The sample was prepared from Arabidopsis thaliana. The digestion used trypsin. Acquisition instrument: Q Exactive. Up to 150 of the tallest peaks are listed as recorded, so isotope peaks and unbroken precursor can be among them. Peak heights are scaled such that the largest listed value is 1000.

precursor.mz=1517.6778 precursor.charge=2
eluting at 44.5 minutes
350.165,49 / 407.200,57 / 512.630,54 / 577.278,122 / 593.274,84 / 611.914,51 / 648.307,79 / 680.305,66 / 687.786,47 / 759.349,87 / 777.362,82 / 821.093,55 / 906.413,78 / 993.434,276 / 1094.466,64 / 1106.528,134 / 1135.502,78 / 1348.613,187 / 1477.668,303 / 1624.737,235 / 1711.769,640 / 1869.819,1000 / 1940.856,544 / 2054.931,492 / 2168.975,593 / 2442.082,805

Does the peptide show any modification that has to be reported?
Negative.

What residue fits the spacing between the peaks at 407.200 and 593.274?
The residue matching the gap of 186.074 is tryptophan (W), residue mass 186.079.

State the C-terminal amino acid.
Lysine, i.e. K.

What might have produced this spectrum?
SGVYWSWNNASASFENQLSEEASDVEK, secure, 99%

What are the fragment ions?
407.200 [b4]; 577.278 [y5]; 593.274 [b5]; 648.307 [y6]; 680.305 [b6]; 759.349 [y7-H2O]; 777.362 [y7]; 906.413 [y8]; 993.434 [y9]; 1094.466 [b9]; 1106.528 [y10]; 1348.613 [y12]; 1477.668 [y13]; 1624.737 [y14]; 1711.769 [y15]; 1869.819 [y17]; 1940.856 [y18]; 2054.931 [y19]; 2168.975 [y20]; 2442.082 [y22]

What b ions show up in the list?
b4, b5, b6 and b9.

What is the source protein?
Protochlorophyllide reductase B, chloroplastic (PORB, P21218), residues 360 to 386 (shared; other genes: 2).